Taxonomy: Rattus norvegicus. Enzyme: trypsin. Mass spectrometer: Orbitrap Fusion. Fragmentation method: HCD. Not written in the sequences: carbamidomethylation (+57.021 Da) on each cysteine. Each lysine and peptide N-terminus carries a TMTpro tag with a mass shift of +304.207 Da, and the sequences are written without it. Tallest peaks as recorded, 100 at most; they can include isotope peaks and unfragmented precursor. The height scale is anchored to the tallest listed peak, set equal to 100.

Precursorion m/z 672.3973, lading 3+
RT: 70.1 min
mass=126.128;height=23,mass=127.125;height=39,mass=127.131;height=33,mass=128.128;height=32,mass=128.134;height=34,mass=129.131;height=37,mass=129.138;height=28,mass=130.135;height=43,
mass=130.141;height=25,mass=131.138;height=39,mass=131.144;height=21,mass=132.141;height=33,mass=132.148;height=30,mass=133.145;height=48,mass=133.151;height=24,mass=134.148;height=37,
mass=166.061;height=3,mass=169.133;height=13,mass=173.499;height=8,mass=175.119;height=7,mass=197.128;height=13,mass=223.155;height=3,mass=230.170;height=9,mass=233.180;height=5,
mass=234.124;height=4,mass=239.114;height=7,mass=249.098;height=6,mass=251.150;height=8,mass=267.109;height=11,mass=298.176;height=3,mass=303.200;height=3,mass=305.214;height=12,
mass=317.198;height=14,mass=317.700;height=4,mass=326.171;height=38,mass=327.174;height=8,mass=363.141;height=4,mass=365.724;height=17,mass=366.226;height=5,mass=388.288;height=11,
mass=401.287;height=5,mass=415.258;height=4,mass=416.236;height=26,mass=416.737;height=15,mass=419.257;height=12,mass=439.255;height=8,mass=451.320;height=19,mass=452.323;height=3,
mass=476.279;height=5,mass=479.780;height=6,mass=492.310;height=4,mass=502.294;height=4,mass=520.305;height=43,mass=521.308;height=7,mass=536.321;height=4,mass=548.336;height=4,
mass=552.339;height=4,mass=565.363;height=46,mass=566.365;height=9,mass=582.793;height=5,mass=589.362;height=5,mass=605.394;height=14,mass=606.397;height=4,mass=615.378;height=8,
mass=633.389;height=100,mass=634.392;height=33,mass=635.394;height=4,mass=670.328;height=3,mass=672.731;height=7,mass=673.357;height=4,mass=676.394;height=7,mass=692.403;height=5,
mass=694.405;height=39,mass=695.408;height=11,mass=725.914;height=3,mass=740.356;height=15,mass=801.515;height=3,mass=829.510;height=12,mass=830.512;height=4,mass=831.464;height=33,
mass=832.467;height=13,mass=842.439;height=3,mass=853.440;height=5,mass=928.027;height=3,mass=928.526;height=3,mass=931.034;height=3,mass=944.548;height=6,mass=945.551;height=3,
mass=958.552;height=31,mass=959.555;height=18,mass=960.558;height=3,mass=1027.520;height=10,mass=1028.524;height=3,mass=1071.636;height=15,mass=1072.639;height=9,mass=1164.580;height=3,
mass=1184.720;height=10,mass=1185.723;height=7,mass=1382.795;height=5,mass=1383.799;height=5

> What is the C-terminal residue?
Residue: lysine (K).

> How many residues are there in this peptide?
12 residues in total.

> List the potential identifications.
1. NTLPVELLHENK	0.99

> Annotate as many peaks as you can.
126.13 -> reporter, 127.13 -> reporter, 127.13 -> reporter, 128.13 -> reporter, 128.13 -> reporter, 129.13 -> reporter, 129.14 -> reporter, 130.14 -> reporter, 130.14 -> reporter, 131.14 -> reporter, 131.14 -> reporter, 132.14 -> reporter, 132.15 -> reporter, 133.15 -> reporter, 133.15 -> reporter, 134.15 -> reporter, 169.13 -> int. PV-CO, 197.13 -> int. PV, 223.16 -> int. LH-CO, 239.11 -> int. HE-CO, 249.10 -> int. HE-H2O, 251.15 -> int. LH, 267.11 -> int. HE, 305.21 -> intact tag, 326.17 -> int. PVE, 327.17 -> int. PVE M+1, 416.24 -> y4²⁺, 416.74 -> y4²⁺ M+1, 419.26 -> b1, 439.26 -> int. LPVE, 451.32 -> y1, 452.32 -> y1 M+1, 492.31 -> a2, 502.29 -> b2-H2O, 520.31 -> b2, 521.31 -> b2 M+1, 548.34 -> y2-NH3, 552.34 -> int. PVELL, 565.36 -> y2, 566.37 -> y2 M+1, 605.39 -> a3, 606.40 -> a3 M+1, 615.38 -> b3-H2O, 633.39 -> b3, 634.39 -> b3 M+1, 635.39 -> b3 M+2, 676.39 -> y3-H2O, 694.41 -> y3, 695.41 -> y3 M+1, 725.91 -> b10²⁺, 801.52 -> a5, 829.51 -> b5, 830.51 -> b5 M+1, 831.46 -> y4, 832.47 -> y4 M+1, 944.55 -> y5, 945.55 -> y5 M+1, 958.55 -> b6, 959.56 -> b6 M+1, 960.56 -> b6 M+2, 1071.64 -> b7, 1072.64 -> b7 M+1, 1184.72 -> b8, 1185.72 -> b8 M+1, 1382.80 -> y9, 1383.80 -> y9 M+1

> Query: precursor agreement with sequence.
The m/z calculates to 672.3976, so the error is -0.4 ppm.

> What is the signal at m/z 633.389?
m/z 633.389 corresponds to b3, i.e. the first 3 residues (NTL), charge 1+.

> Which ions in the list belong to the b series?
b1, b2, b3, b5, b6, b7, b8 and b10.

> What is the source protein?
Reticulon-3 (Rtn3, Q6RJR6), residues 613 to 624.